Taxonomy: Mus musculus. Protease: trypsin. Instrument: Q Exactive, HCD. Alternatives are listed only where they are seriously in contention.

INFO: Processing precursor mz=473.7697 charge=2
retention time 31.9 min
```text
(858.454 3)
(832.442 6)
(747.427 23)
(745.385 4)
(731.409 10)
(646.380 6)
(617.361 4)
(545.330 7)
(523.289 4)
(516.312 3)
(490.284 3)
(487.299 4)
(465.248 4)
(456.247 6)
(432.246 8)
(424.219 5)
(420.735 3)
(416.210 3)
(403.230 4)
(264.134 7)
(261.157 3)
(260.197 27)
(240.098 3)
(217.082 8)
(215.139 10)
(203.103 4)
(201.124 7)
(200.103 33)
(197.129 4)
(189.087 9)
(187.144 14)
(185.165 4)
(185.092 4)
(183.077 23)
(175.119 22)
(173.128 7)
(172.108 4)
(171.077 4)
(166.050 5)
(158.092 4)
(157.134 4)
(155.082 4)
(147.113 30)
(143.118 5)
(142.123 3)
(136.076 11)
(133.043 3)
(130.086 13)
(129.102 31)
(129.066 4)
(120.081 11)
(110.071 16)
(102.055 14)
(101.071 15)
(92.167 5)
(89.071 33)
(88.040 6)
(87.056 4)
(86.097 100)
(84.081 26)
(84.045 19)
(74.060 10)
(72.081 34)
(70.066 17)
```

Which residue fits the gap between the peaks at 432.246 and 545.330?
The gap equals 113.084 and corresponds to leucine or isoleucine (L/I), which has a residue mass of 113.084.

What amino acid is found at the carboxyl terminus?
K (lysine).

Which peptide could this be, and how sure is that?
AQTTLGDLK (0.99)

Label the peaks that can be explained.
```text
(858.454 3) [y8-NH3]
(832.442 6) [none]
(747.427 23) [y7]
(745.385 4) [none]
(731.409 10) [none]
(646.380 6) [y6]
(617.361 4) [none]
(545.330 7) [y5]
(523.289 4) [none]
(516.312 3) [none]
(490.284 3) [none]
(487.299 4) [none]
(465.248 4) [precursor-NH3^2]
(456.247 6) [none]
(432.246 8) [y4]
(424.219 5) [none]
(420.735 3) [none]
(416.210 3) [none]
(403.230 4) [none]
(264.134 7) [none]
(261.157 3) [none]
(260.197 27) [y2]
(240.098 3) [none]
(217.082 8) [none]
(215.139 10) [none]
(203.103 4) [none]
(201.124 7) [none]
(200.103 33) [b2]
(197.129 4) [none]
(189.087 9) [none]
(187.144 14) [none]
(185.165 4) [none]
(185.092 4) [none]
(183.077 23) [b2-NH3]
(175.119 22) [none]
(173.128 7) [none]
(172.108 4) [a2]
(171.077 4) [none]
(166.050 5) [none]
(158.092 4) [none]
(157.134 4) [none]
(155.082 4) [none]
(147.113 30) [y1]
(143.118 5) [none]
(142.123 3) [none]
(136.076 11) [none]
(133.043 3) [none]
(130.086 13) [y1-NH3]
(129.102 31) [y1-H2O]
(129.066 4) [none]
(120.081 11) [none]
(110.071 16) [none]
(102.055 14) [none]
(101.071 15) [imm(Q)]
(92.167 5) [none]
(89.071 33) [none]
(88.040 6) [imm(D)]
(87.056 4) [none]
(86.097 100) [imm(L/I)]
(84.081 26) [imm(K-NH3)]
(84.045 19) [imm(Q-NH3)]
(74.060 10) [imm(T)]
(72.081 34) [none]
(70.066 17) [none]
```

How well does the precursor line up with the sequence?
Calculation gives m/z 473.7638, hence an error of +12.4 ppm.

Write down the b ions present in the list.
b2.

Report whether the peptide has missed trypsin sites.
Zero missed sites.

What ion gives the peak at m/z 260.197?
That peak, m/z 260.197, is y2: the last 2 residues (LK), charge 1+.